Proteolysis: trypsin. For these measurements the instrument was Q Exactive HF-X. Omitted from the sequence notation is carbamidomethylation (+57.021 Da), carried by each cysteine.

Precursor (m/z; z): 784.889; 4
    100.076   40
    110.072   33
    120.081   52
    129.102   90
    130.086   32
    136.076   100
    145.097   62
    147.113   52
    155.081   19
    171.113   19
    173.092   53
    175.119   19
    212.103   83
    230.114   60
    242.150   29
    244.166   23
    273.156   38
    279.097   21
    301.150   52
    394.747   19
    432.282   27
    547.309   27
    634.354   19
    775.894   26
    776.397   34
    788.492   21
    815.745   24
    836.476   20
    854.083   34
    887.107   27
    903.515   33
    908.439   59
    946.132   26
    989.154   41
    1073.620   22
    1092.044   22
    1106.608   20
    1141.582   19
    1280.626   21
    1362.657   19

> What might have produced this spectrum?
ATGALYDYVNKYHQEYM(ox)GLDLKDATLK
Confidence: 0.99

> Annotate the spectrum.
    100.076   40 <unknown>
    110.072   33 <immonium H>
    120.081   52 <unknown>
    129.102   90 <y1-H2O>
    130.086   32 <y1-NH3>
    136.076   100 <immonium Y>
    145.097   62 <a2>
    147.113   52 <y1>
    155.081   19 <b2-H2O>
    171.113   19 <int GL>
    173.092   53 <b2>
    175.119   19 <unknown>
    212.103   83 <b3-H2O>
    230.114   60 <b3>
    242.150   29 <int GAL>
    244.166   23 <unknown>
    273.156   38 <a4>
    279.097   21 <int YD>
    301.150   52 <b4>
    394.747   19 <y7++>
    432.282   27 <y4>
    547.309   27 <y5>
    634.354   19 <unknown>
    775.894   26 <unknown>
    776.397   34 <unknown>
    788.492   21 <y7>
    815.745   24 <y20+++>
    836.476   20 <unknown>
    854.083   34 <y21+++>
    887.107   27 <unknown>
    903.515   33 <y8>
    908.439   59 <y22+++>
    946.132   26 <y23+++>
    989.154   41 <unknown>
    1073.620   22 <y10>
    1092.044   22 <y18++>
    1106.608   20 <unknown>
    1141.582   19 <y19++>
    1280.626   21 <y21++>
    1362.657   19 <unknown>